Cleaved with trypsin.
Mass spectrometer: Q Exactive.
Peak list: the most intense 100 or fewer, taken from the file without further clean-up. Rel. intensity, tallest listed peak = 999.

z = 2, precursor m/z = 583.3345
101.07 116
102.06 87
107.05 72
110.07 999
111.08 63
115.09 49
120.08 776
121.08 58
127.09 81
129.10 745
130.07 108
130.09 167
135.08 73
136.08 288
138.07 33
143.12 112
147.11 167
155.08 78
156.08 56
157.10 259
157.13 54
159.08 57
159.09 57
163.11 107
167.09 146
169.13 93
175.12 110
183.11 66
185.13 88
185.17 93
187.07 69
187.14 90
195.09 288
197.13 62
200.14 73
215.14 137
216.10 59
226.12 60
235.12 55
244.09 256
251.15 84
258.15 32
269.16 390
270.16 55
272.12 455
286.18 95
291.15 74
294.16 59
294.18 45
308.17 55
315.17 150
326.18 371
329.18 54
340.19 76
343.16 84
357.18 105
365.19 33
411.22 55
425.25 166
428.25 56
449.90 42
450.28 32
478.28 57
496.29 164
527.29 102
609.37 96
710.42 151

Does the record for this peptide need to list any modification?
No, none.

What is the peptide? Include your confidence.
VGDALTLAVGHL - 0.99

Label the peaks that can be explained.
110.07 immonium H | 111.08 immonium H 13C | 129.10 a_2 | 157.10 b_2 | 157.13 int AL-CO | 159.08 int DA-CO | 167.09 int GH-CO | 185.13 int AL | 187.07 int DA | 187.14 int LT-CO | 195.09 int GH | 197.13 int LT-H2O | 215.14 int LT | 244.09 int GDA | 251.15 y_2-H2O | 269.16 y_2 | 270.16 y_2 13C | 272.12 b_3 | 286.18 int ALT | 294.16 int VGH | 308.17 y_3-H2O | 315.17 a_4 | 326.18 y_3 | 343.16 b_4 | 357.18 int GDAL | 365.19 int AVGH | 425.25 y_4 | 496.29 y_5 | 609.37 y_6 | 710.42 y_7

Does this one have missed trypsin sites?
There are none.

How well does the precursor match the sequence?
A theoretical m/z of 583.3324 puts the error at +3.6 ppm.

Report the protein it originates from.
Hemoglobin subunit alpha (HBA, P01958), residues 63 to 74 (not unique: other genes encoding it, 3).

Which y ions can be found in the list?
y2, y3, y4, y5, y6 and y7.